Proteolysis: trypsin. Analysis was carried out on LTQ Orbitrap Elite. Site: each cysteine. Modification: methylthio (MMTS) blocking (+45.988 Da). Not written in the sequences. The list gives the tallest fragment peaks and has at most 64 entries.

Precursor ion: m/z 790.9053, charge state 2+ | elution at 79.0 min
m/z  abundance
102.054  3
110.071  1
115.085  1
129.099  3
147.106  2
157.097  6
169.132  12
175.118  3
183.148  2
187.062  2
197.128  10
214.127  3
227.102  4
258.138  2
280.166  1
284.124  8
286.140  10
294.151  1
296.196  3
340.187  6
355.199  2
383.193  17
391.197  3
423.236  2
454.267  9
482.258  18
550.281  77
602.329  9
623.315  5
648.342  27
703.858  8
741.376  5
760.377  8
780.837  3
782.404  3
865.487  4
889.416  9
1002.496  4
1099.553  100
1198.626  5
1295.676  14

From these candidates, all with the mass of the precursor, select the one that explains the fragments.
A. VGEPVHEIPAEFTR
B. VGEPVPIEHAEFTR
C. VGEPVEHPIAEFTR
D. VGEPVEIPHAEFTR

The answer is B.

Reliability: near certain
Interpreted peaks:
1099.55,y9
550.28,y9++
648.34,y11++
482.26,b5
383.19,b4
1295.68,y11
169.13,PV-CO internal
286.14,b3
197.13,PV internal
889.42,y7
454.27,a5
760.38,y6
703.86,b13++
284.12,GEP internal
157.10,b2
340.19,PIE internal
741.38,y13++
1198.63,y10
623.32,y5
227.10,EP internal
1002.50,y8
782.40,p-NH3++
102.05,Imm-E
175.12,y1
423.24,y3
355.20,a4
110.07,Imm-H